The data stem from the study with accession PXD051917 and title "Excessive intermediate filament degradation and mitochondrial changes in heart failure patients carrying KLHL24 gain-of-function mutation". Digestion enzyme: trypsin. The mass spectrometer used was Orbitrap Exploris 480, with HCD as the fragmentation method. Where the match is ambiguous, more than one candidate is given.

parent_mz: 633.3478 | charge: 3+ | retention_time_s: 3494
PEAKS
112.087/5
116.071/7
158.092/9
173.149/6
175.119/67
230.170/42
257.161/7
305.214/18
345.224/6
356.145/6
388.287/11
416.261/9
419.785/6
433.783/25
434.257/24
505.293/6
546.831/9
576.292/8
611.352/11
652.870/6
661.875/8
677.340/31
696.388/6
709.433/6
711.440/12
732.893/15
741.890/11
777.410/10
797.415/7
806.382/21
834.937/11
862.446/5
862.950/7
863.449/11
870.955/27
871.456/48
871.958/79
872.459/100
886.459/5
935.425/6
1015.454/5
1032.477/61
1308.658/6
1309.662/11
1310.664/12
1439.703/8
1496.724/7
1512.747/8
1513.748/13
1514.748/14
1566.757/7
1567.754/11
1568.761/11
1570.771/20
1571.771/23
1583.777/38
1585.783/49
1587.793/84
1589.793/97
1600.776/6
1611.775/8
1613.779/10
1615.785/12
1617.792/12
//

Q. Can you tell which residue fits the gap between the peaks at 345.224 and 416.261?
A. Taking the difference yields 71.037, in agreement with alanine (A), residue mass 71.037.

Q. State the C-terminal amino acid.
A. Arginine, R.

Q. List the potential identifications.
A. [TMTpro]-EK[TMTpro]PEETC[Carbamidomethyl]AAVR
Reliability: near certain, 99%

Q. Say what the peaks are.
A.
mz,ion
175.119,y1 +R
345.224,y3 +AV
416.261,y4 +A
576.292,y5 +C[Carbamidomethyl]
677.340,y6 +T
806.382,y7 +E
935.425,y8 +E
1032.477,y9 +P
732.893,y10(2+) +K[TMTpro]
434.257,b1 +[TMTpro]-E
433.783,b2(2+) +K[TMTpro]
546.831,b4(2+) +PE
611.352,b5(2+) +E
661.875,b6(2+) +T
741.890,b7(2+) +C[Carbamidomethyl]
777.410,b8(2+) +A
158.092,y1-NH3
257.161,y2-NH3
1015.454,y9-NH3
652.870,b6-H2O(2+)
356.145,internal PEE
112.087,immonium R-NH3
305.214,whole tag